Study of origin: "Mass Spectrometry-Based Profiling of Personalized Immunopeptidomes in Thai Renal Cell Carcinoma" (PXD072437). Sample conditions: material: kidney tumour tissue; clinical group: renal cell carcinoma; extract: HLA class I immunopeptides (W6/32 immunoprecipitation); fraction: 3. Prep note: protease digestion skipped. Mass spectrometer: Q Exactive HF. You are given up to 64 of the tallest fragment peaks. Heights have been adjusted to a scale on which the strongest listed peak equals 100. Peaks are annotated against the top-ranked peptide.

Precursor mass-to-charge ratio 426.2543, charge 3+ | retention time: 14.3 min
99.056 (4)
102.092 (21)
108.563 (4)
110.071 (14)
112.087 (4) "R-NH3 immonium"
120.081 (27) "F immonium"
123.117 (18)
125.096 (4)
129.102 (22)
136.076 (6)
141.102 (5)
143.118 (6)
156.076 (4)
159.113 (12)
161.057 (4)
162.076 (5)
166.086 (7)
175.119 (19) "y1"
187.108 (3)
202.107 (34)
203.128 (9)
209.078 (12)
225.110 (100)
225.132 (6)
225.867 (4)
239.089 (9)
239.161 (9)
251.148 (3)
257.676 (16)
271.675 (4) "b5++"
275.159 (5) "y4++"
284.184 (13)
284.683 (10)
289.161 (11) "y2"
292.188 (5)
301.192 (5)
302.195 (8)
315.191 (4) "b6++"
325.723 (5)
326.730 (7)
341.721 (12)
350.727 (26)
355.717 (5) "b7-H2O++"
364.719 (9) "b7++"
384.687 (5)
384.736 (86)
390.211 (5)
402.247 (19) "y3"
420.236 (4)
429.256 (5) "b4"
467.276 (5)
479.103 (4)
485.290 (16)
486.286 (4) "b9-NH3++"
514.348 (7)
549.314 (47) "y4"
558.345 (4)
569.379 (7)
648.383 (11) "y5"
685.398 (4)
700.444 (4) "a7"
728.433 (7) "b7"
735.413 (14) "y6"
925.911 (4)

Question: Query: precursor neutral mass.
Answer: (m/z − 1.00728) × 3 = 1275.741 Da.

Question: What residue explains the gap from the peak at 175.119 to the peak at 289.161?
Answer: With a residue mass of 114.043, asparagine (N) matches the gap of 114.042.

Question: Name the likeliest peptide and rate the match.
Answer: RSKGLSVFLNR
Estimated confidence: near certain, 99%

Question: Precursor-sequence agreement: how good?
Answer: Using the theoretical m/z of 426.2543, one obtains an error of -0.1 ppm.

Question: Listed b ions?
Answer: b4, b5, b6 and b7.